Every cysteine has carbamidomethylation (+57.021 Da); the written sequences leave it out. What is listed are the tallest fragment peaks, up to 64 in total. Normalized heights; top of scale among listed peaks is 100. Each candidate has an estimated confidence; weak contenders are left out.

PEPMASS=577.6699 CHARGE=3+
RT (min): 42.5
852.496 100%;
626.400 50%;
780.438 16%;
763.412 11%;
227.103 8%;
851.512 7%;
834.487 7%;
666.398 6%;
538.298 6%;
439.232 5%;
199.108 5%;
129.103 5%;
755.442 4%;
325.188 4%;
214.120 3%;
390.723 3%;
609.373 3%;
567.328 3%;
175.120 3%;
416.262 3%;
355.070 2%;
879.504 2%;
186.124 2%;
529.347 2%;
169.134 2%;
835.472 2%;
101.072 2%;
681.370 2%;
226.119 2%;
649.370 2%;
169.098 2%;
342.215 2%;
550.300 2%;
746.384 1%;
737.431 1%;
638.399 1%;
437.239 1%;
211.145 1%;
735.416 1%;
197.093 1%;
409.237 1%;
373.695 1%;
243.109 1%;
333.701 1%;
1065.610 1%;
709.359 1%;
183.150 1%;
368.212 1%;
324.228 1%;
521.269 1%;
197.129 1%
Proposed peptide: VNKPVQNVPEPLIQR [almost certain]
Intensity explained: 91% | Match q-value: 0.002 | Source protein: Cysteine proteinase CG12163 isoform X1 (408851, A0A7M7GV42) | Protein positions: 27-41 | Organism: Apis mellifera | Neutral mass: 1729.988 Da | Peptide ends: one end was not made by the enzyme
Peak identities:
immonium Q	101.072
internal-PV-CO	169.134
y1	175.120
internal-PL-CO	183.150
a2	186.124
b2-NH3	197.093
internal-PV	197.129
internal-PE-CO	199.108
internal-PL	211.145
b2	214.120
internal-PE	227.103
internal-QN	243.109
internal-PLI	324.228
b3-NH3	325.188
b6^2	333.701
b3	342.215
b7^2	390.723
y3	416.262
internal-PEPL	437.239
internal-PVQN	439.232
y4	529.347
internal-PVQNV	538.298
y5-NH3	609.373
y5	626.400
a6	638.399
b6-NH3	649.370
b6	666.398
y6-H2O	737.431
y6	755.442
b7-NH3	763.412
b7	780.438
y7-H2O	834.487
y7-NH3	835.472
a8	851.512
y7	852.496
b8	879.504
y9	1065.610

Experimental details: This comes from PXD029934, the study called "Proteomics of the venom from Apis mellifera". This sample is of Apis mellifera origin. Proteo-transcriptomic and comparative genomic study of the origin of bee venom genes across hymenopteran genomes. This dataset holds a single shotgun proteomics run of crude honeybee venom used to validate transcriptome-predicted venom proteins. Recorded for this sample: material: crude venom. Protein cleavage by trypsin. Instrument: Q Exactive HF-X.